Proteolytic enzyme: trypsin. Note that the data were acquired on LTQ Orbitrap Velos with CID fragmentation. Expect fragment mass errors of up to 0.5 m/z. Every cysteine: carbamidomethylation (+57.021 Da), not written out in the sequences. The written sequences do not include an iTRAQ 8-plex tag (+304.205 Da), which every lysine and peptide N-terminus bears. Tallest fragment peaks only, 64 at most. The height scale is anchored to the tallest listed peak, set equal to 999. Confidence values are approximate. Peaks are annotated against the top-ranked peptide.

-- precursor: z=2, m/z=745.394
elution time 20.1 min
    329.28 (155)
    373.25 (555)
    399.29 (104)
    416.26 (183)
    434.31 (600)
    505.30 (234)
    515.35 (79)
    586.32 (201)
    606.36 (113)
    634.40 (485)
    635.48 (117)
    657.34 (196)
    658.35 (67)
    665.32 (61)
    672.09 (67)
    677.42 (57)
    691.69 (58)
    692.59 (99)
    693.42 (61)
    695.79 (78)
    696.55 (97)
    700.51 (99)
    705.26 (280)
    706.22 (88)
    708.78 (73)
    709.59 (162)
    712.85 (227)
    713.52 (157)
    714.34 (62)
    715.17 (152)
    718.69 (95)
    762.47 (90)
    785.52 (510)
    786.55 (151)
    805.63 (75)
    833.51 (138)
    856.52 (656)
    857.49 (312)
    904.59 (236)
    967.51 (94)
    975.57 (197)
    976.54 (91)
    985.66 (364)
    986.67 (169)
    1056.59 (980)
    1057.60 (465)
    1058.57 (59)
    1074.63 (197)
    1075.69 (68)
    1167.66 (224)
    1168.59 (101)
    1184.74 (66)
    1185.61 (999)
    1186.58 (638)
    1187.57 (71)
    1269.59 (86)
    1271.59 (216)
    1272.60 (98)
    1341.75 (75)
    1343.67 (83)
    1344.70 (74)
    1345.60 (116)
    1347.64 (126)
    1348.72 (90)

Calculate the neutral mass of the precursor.
1488.773 Da, which is the difference m/z − 1.00728 multiplied by 2.

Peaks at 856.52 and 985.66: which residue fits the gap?
Difference 129.14, in line with glutamate (E) (residue mass 129.04).

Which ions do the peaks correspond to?
329.28: y7++ | 399.29: y4-NH3 | 416.26: y4 | 434.31: b1 | 505.30: b2 | 515.35: y5 | 586.32: y6 | 606.36: a3 | 634.40: b3 | 635.48: b3 isotope | 657.34: y7 | 658.35: y7 isotope | 677.42: a4 | 762.47: b5 | 785.52: y9 | 786.55: y9 isotope | 805.63: a6 | 833.51: b6 | 856.52: y10 | 857.49: y10 isotope | 904.59: b7 | 967.51: y11-H2O | 975.57: b8 | 976.54: b8 isotope | 985.66: y11 | 986.67: y11 isotope | 1056.59: y12 | 1057.60: y12 isotope | 1074.63: b9 | 1075.69: b9 isotope

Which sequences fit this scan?
EAEAGAAAVGPSR
Confidence in the match: 90%
Alternatives: -

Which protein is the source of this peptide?
Vacuolar protein sorting-associated protein 18 homolog (Vps18, F7F0E9, Rattus norvegicus), residues 917 to 929.

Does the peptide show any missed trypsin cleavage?
No.

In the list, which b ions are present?
b1, b2, b3, b5, b6, b7, b8 and b9.

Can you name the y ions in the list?
y4, y5, y6, y7, y9, y10, y11 and y12.